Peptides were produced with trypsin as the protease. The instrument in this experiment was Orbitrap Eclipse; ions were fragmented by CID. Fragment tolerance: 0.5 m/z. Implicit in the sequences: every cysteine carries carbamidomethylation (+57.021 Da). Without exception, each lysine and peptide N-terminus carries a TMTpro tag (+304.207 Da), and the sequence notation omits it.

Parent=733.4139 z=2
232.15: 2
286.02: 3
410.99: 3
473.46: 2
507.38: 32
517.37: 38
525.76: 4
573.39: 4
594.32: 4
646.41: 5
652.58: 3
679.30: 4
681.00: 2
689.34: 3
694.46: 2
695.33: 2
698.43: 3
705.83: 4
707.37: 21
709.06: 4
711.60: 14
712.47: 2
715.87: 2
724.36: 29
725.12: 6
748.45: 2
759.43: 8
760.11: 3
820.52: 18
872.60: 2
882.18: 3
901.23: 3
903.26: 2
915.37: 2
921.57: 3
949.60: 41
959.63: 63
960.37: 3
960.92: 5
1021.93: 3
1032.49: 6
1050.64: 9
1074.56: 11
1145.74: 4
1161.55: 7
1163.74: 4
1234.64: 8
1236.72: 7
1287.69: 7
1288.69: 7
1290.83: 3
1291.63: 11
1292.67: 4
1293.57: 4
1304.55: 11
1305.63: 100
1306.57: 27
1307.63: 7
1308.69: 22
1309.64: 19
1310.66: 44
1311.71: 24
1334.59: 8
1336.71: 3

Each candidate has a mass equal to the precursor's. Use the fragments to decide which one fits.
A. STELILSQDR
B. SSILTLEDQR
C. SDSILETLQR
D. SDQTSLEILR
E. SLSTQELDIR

Choose C, SDSILETLQR. How many b and y ions does each candidate match? 2 for A, 4 for B, 14 for C, 4 for D and 2 for E.

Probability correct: 99%
Peak identities:
| m/z | ion |
|---|---|
| 507.38 | b2 |
| 517.37 | y4 |
| 594.32 | b3 |
| 646.41 | y5 |
| 689.34 | b4-18 |
| 707.37 | b4 |
| 724.36 | precursor-18^2 |
| 759.43 | y6 |
| 820.52 | b5 |
| 872.60 | y7 |
| 921.57 | a6 |
| 949.60 | b6 |
| 959.63 | y8 |
| 1050.64 | b7 |
| 1074.56 | y9 |
| 1145.74 | b8-18 |
| 1163.74 | b8 |
| 1291.63 | b9 |
| 1292.67 | b9 iso1 |